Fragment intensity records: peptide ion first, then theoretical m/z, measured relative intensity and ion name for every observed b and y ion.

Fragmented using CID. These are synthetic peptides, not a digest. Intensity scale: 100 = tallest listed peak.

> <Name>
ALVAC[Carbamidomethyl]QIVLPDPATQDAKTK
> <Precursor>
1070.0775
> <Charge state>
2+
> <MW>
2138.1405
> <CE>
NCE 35
mass,Height,assignment
355.234,1,b4
376.255,2,y3
447.293,4,y4
515.265,2,b5
562.320,2,y5
586.301,1,y11++
642.843,1,y12++
643.323,8,b6
690.378,2,y6
692.378,1,y13++
756.407,22,b7
791.426,5,y7
812.949,1,y15++
855.476,31,b8
862.463,1,y8
892.964,2,y16++
928.483,7,y17++
946.501,1,b18++
959.516,92,y9
968.560,45,b9
978.017,4,y18++
1034.559,3,y19++
1074.543,1,y10
1171.595,100,y11
1180.639,5,b11
1277.692,1,b12
1284.679,43,y12
1348.729,2,b13
1383.748,28,y13
1449.777,1,b14
1496.832,7,y14
1577.836,1,b15
1624.891,2,y15
1692.863,1,b16
1763.900,1,b17
1784.921,1,y16
1855.958,1,y17
1891.995,1,b18
1993.042,1,b19
$$$$

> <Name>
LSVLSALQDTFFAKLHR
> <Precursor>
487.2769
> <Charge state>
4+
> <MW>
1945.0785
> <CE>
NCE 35
mass,Height,assignment
175.119,1,y1
185.124,3,y4+++
201.123,10,b2
213.135,3,y3++
257.826,1,y6+++
277.182,4,y4++
300.192,6,b3
306.848,1,y7+++
312.178,1,y2
340.531,2,y8+++
378.873,3,y9+++
386.235,5,y6++
413.276,12,b4
421.560,65,y10+++
425.262,1,y3
459.254,50,y11+++
459.769,50,y7++
500.308,3,b5
510.293,16,y8++
549.639,37,y14+++
553.357,35,y4
567.806,100,y9++
571.345,49,b6
591.330,1,b16+++
611.672,12,y16+++
631.836,99,y10++
684.429,9,b7
688.378,12,y11++
723.896,3,y12++
767.412,19,y13++
771.462,1,y6
812.488,1,b8
823.954,7,y14++
918.531,1,y7
927.515,1,b9
1028.562,1,b10
1175.631,1,b11
1393.736,1,b13
$$$$

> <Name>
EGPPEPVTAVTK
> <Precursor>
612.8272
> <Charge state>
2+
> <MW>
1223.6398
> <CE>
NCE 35
mass,Height,assignment
187.071,1,b2
248.160,5,y2
284.124,1,b3
347.229,3,y3
358.221,1,y7++
381.177,1,b4
418.266,4,y4
471.269,1,y9++
510.219,6,b5
519.314,1,y5
519.795,92,y10++
548.306,3,y11++
618.382,1,y6
706.341,1,b7
715.435,100,y7
807.388,1,b8
844.477,4,y8
878.425,1,b9
941.530,13,y9
977.494,3,b10
1038.583,1,y10
1078.542,1,b11
1095.604,1,y11
$$$$

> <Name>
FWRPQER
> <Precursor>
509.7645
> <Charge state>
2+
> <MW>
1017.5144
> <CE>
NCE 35
mass,Height,assignment
175.119,36,y1
265.140,1,y4++
294.158,1,b4++
304.162,3,y2
334.155,23,b2
343.191,8,y5++
358.187,1,b5++
422.709,2,b6++
432.220,4,y3
436.230,9,y6++
490.256,36,b3
529.273,100,y4
587.309,1,b4
685.374,3,y5
715.367,12,b5
844.410,66,b6
871.453,1,y6
$$$$

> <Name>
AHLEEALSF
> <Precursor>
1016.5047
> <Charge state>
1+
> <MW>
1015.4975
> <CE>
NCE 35
mass,Height,assignment
322.187,2,b3
366.202,1,y3
437.239,1,y4
451.230,4,b4
566.282,1,y5
580.273,11,b5
651.310,38,b6
695.325,1,y6
764.394,100,b7
808.409,2,y7
851.426,70,b8
945.468,1,y8
$$$$

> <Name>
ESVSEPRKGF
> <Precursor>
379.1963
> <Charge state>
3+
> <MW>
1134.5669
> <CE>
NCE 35
mass,Height,assignment
166.086,1,y1
176.105,1,y3++
217.082,1,b2
223.108,1,y2
254.156,1,y4++
302.682,10,y5++
316.150,1,b3
351.203,1,y3
367.203,26,y6++
393.193,1,b7++
403.182,1,b4
410.719,100,y7++
457.241,1,b8++
460.253,9,y8++
485.751,1,b9++
503.769,1,y9++
507.304,1,y4
532.225,1,b5
604.357,1,y5
629.278,1,b6
820.431,1,y7
$$$$

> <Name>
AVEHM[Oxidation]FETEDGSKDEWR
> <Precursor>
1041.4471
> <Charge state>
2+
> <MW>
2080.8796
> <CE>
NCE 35
mass,Height,assignment
361.198,20,y2
437.214,5,b4
490.241,23,y3
561.247,2,y9++
584.250,10,b5
603.243,1,b10++
605.268,16,y4
611.770,1,y10++
676.292,1,y11++
731.318,10,b6
733.363,5,y5
739.317,2,b13++
749.826,3,y12++
820.395,3,y6
823.344,5,y13++
860.361,21,b7
861.352,6,b15++
877.416,100,y7
891.873,23,y14++
956.394,7,y15++
961.408,4,b8
992.443,33,y8
1005.929,11,y16++
1090.451,11,b9
1121.486,9,y9
1205.478,43,b10
1222.533,28,y10
1262.499,1,b11
1349.531,3,b12
1351.576,17,y11
1477.626,6,b13
1498.645,27,y12
1592.653,10,b14
1645.680,8,y13
1721.696,7,b15
1907.775,2,b16
$$$$

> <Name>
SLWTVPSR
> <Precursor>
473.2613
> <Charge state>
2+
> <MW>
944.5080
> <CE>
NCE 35
mass,Height,assignment
175.119,7,y1
201.123,18,b2
262.151,3,y2
280.164,1,y5++
359.204,51,y3
373.203,100,y6++
387.203,31,b3
458.272,26,y4
488.250,10,b4
559.320,42,y5
587.319,20,b5
684.372,1,b6
745.399,51,y6
771.404,2,b7
$$$$

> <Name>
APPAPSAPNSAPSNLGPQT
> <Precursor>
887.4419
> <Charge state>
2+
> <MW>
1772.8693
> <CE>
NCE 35
mass,Height,assignment
266.150,2,b3
337.187,13,b4
345.177,6,y3
402.198,9,y4
434.240,1,b5
515.282,5,y5
521.272,4,b6
592.309,28,b7
629.325,2,y6
689.362,1,b8
716.357,4,y7
803.405,4,b9
813.410,91,y8
890.437,1,b10
961.474,100,b11
971.479,3,y10
1058.526,2,b12
1085.522,1,y11
1145.559,4,b13
1182.575,29,y12
1253.612,8,y13
1259.601,8,b14
1340.644,1,y14
1372.686,28,b15
1429.707,18,b16
1437.697,30,y15
1605.787,1,y17
$$$$